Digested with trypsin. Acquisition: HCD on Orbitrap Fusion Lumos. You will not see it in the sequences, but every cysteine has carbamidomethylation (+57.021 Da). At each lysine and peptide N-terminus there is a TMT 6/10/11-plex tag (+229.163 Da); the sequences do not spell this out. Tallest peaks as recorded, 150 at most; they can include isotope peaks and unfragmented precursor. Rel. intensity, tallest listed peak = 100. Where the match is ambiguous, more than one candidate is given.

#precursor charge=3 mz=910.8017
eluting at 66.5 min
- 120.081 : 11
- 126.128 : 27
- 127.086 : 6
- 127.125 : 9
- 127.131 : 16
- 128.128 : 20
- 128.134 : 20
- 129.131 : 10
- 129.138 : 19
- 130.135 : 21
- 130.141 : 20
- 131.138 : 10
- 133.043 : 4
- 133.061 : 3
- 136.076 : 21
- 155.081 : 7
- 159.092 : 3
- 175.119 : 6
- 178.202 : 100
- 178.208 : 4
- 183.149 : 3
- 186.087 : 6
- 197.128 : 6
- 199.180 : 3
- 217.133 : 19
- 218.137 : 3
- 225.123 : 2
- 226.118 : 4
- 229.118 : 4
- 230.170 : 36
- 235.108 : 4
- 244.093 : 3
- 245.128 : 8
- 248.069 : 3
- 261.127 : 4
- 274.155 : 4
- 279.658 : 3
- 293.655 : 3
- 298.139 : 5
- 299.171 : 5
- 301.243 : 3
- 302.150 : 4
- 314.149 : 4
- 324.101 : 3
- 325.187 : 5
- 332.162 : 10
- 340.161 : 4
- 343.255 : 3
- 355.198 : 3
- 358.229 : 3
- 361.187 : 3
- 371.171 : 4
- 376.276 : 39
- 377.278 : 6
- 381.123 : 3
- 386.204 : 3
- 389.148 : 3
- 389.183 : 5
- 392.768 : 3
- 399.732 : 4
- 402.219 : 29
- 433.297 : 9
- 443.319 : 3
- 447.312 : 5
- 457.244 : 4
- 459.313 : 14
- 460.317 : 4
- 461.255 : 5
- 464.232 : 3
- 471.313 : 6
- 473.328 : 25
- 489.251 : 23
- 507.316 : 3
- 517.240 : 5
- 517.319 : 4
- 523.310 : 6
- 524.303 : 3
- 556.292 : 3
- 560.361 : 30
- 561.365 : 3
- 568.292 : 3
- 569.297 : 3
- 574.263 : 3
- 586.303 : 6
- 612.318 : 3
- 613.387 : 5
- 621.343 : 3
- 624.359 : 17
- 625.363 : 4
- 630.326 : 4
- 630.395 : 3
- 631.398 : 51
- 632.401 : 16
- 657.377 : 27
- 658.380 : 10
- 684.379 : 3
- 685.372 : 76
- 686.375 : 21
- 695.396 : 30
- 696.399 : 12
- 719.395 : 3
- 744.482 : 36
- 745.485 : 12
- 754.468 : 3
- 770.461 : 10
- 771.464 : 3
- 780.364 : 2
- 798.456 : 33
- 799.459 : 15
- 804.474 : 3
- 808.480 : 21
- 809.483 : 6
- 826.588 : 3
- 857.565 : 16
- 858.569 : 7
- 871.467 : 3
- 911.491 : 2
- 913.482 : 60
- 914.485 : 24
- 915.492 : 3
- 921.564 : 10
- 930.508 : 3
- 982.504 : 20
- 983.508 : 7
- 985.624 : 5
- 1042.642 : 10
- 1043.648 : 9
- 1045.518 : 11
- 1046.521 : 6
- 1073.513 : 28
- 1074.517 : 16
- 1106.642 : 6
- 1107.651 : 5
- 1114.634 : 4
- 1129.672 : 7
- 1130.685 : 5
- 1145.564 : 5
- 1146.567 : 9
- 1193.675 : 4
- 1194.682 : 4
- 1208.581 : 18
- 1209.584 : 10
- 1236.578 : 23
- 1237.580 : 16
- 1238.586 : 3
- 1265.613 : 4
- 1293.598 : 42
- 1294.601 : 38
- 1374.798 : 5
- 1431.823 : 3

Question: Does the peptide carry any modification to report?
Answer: Yes, specifically oxidation on M20.

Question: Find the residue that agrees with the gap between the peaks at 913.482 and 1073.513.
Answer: The step is 160.031; cysteine (C) with carbamidomethylation has residue mass 160.031 and matches it.

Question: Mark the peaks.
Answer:
y1 +K: 376.28
y2 +M(+15.99): 523.31
y3 +T: 624.36
y4 +A: 695.40
y5 +I: 808.48
y6 +L: 921.56
y8 +GQ: 1106.64
y9 +S: 1193.68
y11 2+ +PF: 719.40
b2 +GD: 402.22
b3 +S: 489.25
b4 +P: 586.30
b5 +V: 685.37
b6 +I: 798.46
b7 +D: 913.48
b8 +C: 1073.51
b9 +Y: 1236.58
b10 +G: 1293.60
y2-CH4SO: 459.31
y3-CH4SO: 560.36
y4-CH4SO: 631.40
y5-CH4SO: 744.48
y6-CH4SO: 857.57
y7-CH4SO: 985.62
y8-CH4SO: 1042.64
y9-CH4SO: 1129.67
b4-H2O: 568.29
a3: 461.26
a5: 657.38
a6: 770.46
a8: 1045.52
a9: 1208.58
internal GP-CO: 127.09
internal GP: 155.08
internal GQ: 186.09
internal PV: 197.13
internal PF-CO: 217.13
internal ID: 229.12
internal FS: 235.11
internal PF: 245.13
internal GQL: 299.17
internal GPF: 302.15
internal PFS-H2O: 314.15
internal CY: 324.10
internal PFS: 332.16
internal CYG: 381.12
internal SGQL: 386.20
internal IDC: 389.15
internal GPFS: 389.18
internal PFSGQ: 517.24
internal PFSGQL: 630.33
imm(F): 120.08
imm(C(cam)): 133.04
imm(Y): 136.08
cleaved tag: 230.17
reporter: 126.13
reporter: 127.13
reporter: 127.13
reporter: 128.13
reporter: 128.13
reporter: 129.13
reporter: 129.14
reporter: 130.14
reporter: 130.14
reporter: 131.14
internal PF-CO isotope: 218.14
y1 isotope: 377.28
y2-CH4SO isotope: 460.32
y3-CH4SO isotope: 561.37
b4-H2O isotope: 569.30
y3 isotope: 625.36
y4-CH4SO isotope: 632.40
a5 isotope: 658.38
b5 isotope: 686.38
y4 isotope: 696.40
y5-CH4SO isotope: 745.49
a6 isotope: 771.46
b6 isotope: 799.46
y5 isotope: 809.48
y6-CH4SO isotope: 858.57
b7 isotope: 914.49
b7 2nd isotope: 915.49
y8-CH4SO isotope: 1043.65
a8 isotope: 1046.52
b8 isotope: 1074.52
y8 isotope: 1107.65
y9-CH4SO isotope: 1130.69
y9 isotope: 1194.68
a9 isotope: 1209.58
b9 isotope: 1237.58
b9 2nd isotope: 1238.59
b10 isotope: 1294.60

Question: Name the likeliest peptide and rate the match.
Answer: GDSPVIDCYGPFSGQLIATM(+15.99)K
Assignment confidence: secure, 99%
Next best: none found

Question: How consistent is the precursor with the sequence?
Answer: theoretical_mz=910.8009; error=+0.8 ppm.